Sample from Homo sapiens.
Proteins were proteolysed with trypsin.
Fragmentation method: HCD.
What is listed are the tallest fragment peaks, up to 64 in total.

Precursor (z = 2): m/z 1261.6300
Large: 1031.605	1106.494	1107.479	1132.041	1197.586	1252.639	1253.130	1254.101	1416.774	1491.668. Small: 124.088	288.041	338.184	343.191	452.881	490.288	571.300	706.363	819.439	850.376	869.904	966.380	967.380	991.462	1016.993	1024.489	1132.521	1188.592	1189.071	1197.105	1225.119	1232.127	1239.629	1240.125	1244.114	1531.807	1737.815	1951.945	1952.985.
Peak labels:
mz,ion
1253.130,precursor-NH3^2
1252.639,precursor-H2O^2
1031.605,y9
1106.494,b8
1416.774,y12
1491.668,b11
1132.041,b18^2
1188.592,b19^2
991.462,b7
571.300,b4
1016.993,b16^2
1951.945,y16
1531.807,y13
819.439,y7
706.363,y6
343.191,b2
490.288,y4
Ranking:
* WRVEYQEDRNDLVISETELK | firm, 99%
Chemical formula: C110H172N30O38 | Theoretical neutral mass: 2521.2449 Da | Precursor mass error: +0.2 ppm | Explained intensity: 66% | Protein: Adenylyl cyclase-associated protein 2 (CAP2, P40123) | Position in protein: 332-351 | Precursor neutral mass: 2521.245 Da | Order not fixed by the main ion series: W1-R2, V3-E4, Y5-E7, R9-D11, L12-V13, S15-E16, T17-E18